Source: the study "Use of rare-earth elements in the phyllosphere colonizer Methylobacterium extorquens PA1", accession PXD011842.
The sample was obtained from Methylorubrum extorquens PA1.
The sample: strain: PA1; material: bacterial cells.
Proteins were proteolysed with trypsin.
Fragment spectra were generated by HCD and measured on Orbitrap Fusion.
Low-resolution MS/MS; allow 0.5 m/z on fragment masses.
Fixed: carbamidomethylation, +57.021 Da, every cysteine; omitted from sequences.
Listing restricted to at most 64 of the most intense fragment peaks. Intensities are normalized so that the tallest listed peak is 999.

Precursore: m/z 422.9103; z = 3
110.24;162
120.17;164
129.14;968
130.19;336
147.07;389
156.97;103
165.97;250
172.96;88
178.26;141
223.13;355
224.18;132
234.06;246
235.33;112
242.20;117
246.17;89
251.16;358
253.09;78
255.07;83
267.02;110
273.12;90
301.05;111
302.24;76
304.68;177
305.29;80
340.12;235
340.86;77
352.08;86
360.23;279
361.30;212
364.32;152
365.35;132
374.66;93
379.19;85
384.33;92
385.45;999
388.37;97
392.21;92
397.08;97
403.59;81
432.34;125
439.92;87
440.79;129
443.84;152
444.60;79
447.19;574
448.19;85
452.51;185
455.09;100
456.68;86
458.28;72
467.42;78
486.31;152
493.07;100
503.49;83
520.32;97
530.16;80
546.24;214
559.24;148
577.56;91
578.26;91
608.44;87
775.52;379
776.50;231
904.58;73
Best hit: IHLKGGDVSGGVK
How sure: firm, 99%
Lower-ranked matches: nothing close
Calculated monoisotopic mass: 1265.7092 Da
Bond coverage: 9 of 12
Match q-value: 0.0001
Precursor neutral mass: 1265.709 Da
Residues whose order the peaks leave open: G5-D7
Annotated peaks: 385.45 = y12^3+ | 129.14 = y1-18 | 447.19 = y5 | 147.07 = y1 | 775.52 = y9 | 251.16 = b2 | 223.13 = a2 | 360.23 = y4 | 776.50 = y9 M+1 | 546.24 = y6 | 452.51 = y10^2+ | 110.24 = imm(H) | 364.32 = b3 | 388.37 = y9^2+ | 577.56 = y12^2+ | 246.17 = y2 | 448.19 = y5 M+1